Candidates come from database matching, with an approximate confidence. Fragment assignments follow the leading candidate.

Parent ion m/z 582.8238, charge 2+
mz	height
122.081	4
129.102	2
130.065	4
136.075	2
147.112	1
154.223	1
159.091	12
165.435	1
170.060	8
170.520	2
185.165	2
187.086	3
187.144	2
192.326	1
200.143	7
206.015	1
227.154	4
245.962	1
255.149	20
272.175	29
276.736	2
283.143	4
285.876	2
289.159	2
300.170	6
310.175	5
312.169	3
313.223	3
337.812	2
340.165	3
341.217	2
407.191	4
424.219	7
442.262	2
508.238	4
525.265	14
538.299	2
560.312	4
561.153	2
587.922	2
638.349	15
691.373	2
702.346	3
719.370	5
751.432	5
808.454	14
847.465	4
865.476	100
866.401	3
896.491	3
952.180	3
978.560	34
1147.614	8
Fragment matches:
  147.112 y1
  310.175 y2
  424.219 y3
  525.265 y4
  638.349 y5
  751.432 y6
  808.454 y7
  865.476 y8
  978.560 y9
  300.170 b2
  129.102 y1-H2O
  407.191 y3-NH3
  508.238 y4-NH3
  847.465 y8-H2O
  272.175 a2
  341.217 internal LGGL
  442.262 internal LLTN
  136.075 imm(Y)
  159.091 imm(W)
Sequence: WLGGLLTNYK (80%); WLGGILTNYK (15%)

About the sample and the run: The sample is from Staphylococcus aureus. Conditions of this sample: extract: insoluble protein fraction, trypsin digest. Digestion protease: trypsin. Instrument | Q Exactive.